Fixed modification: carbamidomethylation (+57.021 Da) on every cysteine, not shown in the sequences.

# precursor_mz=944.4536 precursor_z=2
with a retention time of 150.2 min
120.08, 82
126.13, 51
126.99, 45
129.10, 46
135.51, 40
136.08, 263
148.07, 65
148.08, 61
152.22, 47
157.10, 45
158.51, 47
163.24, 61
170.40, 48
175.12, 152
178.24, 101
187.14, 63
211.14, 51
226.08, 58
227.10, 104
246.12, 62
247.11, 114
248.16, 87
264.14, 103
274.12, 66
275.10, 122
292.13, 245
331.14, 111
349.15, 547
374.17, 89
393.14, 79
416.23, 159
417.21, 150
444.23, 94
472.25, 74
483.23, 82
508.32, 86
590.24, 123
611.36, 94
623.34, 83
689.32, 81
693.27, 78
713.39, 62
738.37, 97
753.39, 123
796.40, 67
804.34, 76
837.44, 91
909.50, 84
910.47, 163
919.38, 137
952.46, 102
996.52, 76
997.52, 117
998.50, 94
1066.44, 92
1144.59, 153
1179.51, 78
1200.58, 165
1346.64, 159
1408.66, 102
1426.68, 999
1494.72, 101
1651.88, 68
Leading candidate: QYGIPEFTDVDDFLTK
Match confidence: confident, 99%
Lower-ranked matches: -
Precursor error: -0.6 ppm
Share of listed intensity explained: 52%
From protein: Nucleolar GTP-binding protein 2 (ngp-1, Q9XXN4)
Labelled peaks: 248.16 is y_2 | 508.32 is y_4 | 623.34 is y_5 | 738.37 is y_6 | 837.44 is y_7 | 952.46 is y_8 | 1200.58 is y_10 | 1426.68 is y_12 | 292.13 is b_2 | 349.15 is b_3 | 129.10 is y_1-H2O | 1408.66 is y_12-H2O | 274.12 is b_2-H2O | 275.10 is b_2-NH3 | 331.14 is b_3-H2O | 444.23 is b_4-H2O | 264.14 is a_2 | 211.14 is internal IP | 227.10 is internal PE | 374.17 is internal PEF | 689.32 is internal PEFTDV | 120.08 is imm(F) | 136.08 is imm(Y)

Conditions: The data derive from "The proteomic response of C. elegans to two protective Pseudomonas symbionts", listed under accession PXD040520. Organism: Caenorhabditis elegans. The study asks how two protective Pseudomonas isolates from the natural C. elegans microbiota change the host proteome. Wild-type worms were raised on peptone-free medium plates with lawns of P. lurida MYb11, P. fluorescens MYb115 or the control E. coli OP50, and were harvested as young adults, with four biological replicates per diet. Conditions of this sample: material: whole body; genotype: wild type; treatment: Escherichia coli OP50 (control); time: 12 h post L4 (young adult); medium: peptone-free medium plates. The proteins underwent trypsin digestion. The peptide ions were fragmented by HCD; the mass spectrometer was Orbitrap Fusion Lumos.